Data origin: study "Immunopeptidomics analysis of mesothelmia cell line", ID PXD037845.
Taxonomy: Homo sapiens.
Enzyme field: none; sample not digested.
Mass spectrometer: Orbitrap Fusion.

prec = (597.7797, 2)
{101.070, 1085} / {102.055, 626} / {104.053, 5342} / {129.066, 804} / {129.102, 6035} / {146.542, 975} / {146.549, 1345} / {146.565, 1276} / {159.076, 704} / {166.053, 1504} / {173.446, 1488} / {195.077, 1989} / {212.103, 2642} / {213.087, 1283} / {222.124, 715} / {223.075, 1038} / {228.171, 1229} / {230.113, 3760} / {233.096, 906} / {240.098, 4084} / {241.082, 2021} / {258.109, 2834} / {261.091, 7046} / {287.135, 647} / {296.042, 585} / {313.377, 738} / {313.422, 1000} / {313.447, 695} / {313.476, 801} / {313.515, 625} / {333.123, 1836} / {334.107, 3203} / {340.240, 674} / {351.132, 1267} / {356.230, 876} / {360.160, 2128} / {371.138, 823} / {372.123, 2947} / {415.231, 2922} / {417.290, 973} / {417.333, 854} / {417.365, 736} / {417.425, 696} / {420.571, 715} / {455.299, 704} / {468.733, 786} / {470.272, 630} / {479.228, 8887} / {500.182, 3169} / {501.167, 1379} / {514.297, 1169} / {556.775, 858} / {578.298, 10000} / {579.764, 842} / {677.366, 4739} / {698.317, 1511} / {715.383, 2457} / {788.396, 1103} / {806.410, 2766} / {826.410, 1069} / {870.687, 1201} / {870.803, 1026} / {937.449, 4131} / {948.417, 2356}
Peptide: QEMEVVKQGM[Oxidation] (99%)
Chemical formula: C48H83N13O18S2; Error: +2.3 ppm; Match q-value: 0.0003; Protein match: Cell division cycle 5-like protein (CDC5L, Q99459); Residues: 638-647; Protein's organism: Homo sapiens; Order not fixed by the main ion series: Q1-E2
Annotation: y5+ at 578.298 | y4+ at 479.228 | int EM at 261.091 | M immonium at 104.053 | y6+ at 677.366 | y8+ at 937.449 | b2-H2O+ at 240.098 | a2+ at 230.113 | y3-NH3+ at 334.107 | b4-H2O+ at 500.182 | b3-NH3+ at 372.123 | y4-CH4SO+ at 415.231 | b2+ at 258.109 | y7+ at 806.410 | int MEV at 360.160 | b2-NH3+ at 241.082 | y3-H2O+ at 333.123 | b6-H2O+ at 698.317 | y1+ at 166.053 | b4-NH3+ at 501.167 | y3+ at 351.132 | int VK at 228.171 | y5-CH4SO+ at 514.297 | y7-H2O+ at 788.396 | a1+ at 101.070 | b7-H2O+ at 826.410 | y2+ at 223.075 | int EM-CO at 233.096 | int VKQ at 356.230 | b3-H2O+ at 371.138 | y2-CH4SO+ at 159.076 | int VVKQ at 455.299 | y3-CH4SO+ at 287.135 | E immonium at 102.055